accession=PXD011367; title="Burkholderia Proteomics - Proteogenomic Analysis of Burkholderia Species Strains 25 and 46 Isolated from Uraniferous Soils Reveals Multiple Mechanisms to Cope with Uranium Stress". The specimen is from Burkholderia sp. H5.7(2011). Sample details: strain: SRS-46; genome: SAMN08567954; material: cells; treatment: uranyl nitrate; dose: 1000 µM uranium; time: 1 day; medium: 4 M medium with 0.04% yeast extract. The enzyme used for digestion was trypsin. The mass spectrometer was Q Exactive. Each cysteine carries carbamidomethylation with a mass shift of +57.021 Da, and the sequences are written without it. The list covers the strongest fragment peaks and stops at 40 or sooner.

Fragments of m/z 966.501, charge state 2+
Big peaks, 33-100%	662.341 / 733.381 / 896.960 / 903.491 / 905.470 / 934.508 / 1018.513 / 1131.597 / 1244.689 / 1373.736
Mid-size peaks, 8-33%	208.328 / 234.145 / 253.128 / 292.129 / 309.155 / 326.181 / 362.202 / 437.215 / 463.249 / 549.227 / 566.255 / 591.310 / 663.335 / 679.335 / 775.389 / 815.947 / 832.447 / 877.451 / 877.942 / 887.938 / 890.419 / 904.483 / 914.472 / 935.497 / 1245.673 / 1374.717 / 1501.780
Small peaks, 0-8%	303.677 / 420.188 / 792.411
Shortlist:
1. LMEQEGLIWTHRYQK	0.85
2. other	0.15
Monoisotopic mass: 1930.9724 Da
Explained intensity: 24%
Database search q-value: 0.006
Precursor neutral mass: 1930.987 Da
Residues the ladder does not order: L1-G6, T10-K15
Labelled peaks:
- y6, 832.447
- y7 +W, 1018.513
- y8 +I, 1131.597
- y9 +L, 1244.689
- b8, 914.472